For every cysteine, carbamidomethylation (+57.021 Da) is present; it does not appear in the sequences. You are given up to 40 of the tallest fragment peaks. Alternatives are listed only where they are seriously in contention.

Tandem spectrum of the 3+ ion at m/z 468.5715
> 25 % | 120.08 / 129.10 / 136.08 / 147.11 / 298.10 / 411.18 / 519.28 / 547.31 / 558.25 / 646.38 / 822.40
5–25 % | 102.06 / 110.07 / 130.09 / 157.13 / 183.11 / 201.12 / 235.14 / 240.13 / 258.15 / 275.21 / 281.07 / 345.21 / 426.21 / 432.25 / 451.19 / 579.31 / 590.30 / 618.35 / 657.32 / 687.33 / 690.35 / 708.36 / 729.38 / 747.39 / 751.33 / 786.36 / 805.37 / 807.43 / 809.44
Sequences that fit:
1. CHIFVEVDEKK (0.99)
PTMs: only the fixed ones
Molecular formula: C62H98N16O19S
Monoisotopic mass: 1402.6915 Da
Matched intensity: 58%
Precursor neutral mass: 1402.693 Da
Order taken from the database: C1-H2, D8-E9
Fragment assignments:
129.10	y1-H2O+
411.18	b3+
298.10	b2+
558.25	b4+
147.11	y1+
120.08	immonium F
519.28	y4+
618.35	y5+
102.06	immonium E
657.32	b5+
130.09	y1-NH3+
275.21	y2+
747.39	y6+
240.13	int(EK-H2O)
258.15	int(EK)
729.38	y6-H2O+
786.36	b6+
110.07	immonium H

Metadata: Sample: Borreliella burgdorferi. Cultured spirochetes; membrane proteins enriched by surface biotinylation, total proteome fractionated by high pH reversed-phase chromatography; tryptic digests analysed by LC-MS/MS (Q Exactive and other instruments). Experimental condition: run type: fraction series; strain: B31-5A4; extract: total proteome, high pH reversed-phase fractionation; fraction: fraction 11.